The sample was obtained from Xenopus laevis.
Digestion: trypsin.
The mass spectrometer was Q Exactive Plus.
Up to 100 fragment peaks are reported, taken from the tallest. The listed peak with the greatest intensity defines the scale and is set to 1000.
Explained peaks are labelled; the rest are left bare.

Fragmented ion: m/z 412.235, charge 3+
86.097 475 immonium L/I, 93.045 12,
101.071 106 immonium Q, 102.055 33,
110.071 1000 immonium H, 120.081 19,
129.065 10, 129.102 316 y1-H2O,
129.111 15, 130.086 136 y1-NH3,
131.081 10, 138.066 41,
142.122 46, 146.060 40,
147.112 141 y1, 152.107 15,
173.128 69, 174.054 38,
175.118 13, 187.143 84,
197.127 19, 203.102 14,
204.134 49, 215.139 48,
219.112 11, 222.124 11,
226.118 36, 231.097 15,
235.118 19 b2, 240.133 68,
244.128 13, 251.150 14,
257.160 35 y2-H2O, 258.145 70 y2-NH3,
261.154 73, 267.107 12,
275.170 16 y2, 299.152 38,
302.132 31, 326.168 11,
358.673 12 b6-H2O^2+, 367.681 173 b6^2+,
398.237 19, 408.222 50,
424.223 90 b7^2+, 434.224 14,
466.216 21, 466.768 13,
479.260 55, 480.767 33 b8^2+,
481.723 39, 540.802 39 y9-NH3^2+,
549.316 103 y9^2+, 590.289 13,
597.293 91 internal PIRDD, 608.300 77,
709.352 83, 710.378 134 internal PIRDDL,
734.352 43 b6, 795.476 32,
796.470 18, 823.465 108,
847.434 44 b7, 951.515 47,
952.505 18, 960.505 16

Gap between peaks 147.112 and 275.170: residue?
Gap: 128.058 | Match: glutamine (Q) | Residue mass: 128.059

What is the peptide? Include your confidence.
HPIRDDLLQK - 99%

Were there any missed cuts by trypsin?
Missed cleavages: 1; C-terminal to R4.

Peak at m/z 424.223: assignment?
What appears at m/z 424.223 is b7^2+, namely the first 7 residues (HPIRDDL), charge 2+.

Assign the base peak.
Peak m/z 110.071 -> immonium H: the immonium ion of histidine.

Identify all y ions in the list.
y1, y2 and y9.